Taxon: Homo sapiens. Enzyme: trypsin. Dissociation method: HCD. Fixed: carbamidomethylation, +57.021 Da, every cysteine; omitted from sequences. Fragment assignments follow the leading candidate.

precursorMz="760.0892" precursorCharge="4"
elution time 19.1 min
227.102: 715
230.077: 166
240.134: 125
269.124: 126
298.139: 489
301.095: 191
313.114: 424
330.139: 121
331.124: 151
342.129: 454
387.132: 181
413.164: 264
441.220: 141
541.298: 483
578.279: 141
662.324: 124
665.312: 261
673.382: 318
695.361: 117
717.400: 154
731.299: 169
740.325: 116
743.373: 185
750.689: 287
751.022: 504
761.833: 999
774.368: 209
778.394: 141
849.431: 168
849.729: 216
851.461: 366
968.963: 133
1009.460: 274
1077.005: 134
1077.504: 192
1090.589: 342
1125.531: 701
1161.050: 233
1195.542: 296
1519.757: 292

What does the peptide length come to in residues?
Residue count: 25.

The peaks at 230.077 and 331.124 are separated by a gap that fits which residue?
The two peaks differ by 101.047; this matches threonine (T), residue mass 101.048.

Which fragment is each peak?
441.220 is y3 +HER, 578.279 is y4 +H, 665.312 is y5 +S, 778.394 is y6 +L, 849.431 is y7 +A, 1009.460 is y8 +C, 1195.542 is y9 +W, 662.324 is y10^2 +K, 1519.757 is y12 +PV, 968.963 is y15^2 +ECK, 1077.005 is y17^2 +TD, 1125.531 is y18^2 +P, 750.689 is y18^3, 1161.050 is y19^2 +A, 774.368 is y19^3, 849.729 is y21^3 +PE, 230.077 is b2 +[+43.0058]-EG, 331.124 is b3 +T, 313.114 is b3-H2O, 227.102 is int PE, 298.139 is int PEA, 387.132 is int CPE, 731.299 is int PTDECK, 751.022 is y18^3+i, 1077.504 is y17^2+i

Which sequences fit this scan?
[+43.0058]-EGTCPEAPTDECKPVKWCALSHHER, probability 0.99

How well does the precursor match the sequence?
Calc. m/z 760.0892, error 0.0 ppm.

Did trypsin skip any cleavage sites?
1 found, after K16.

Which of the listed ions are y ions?
y3, y4, y5, y6, y7, y8, y9, y10, y12, y15, y17, y18, y19 and y21.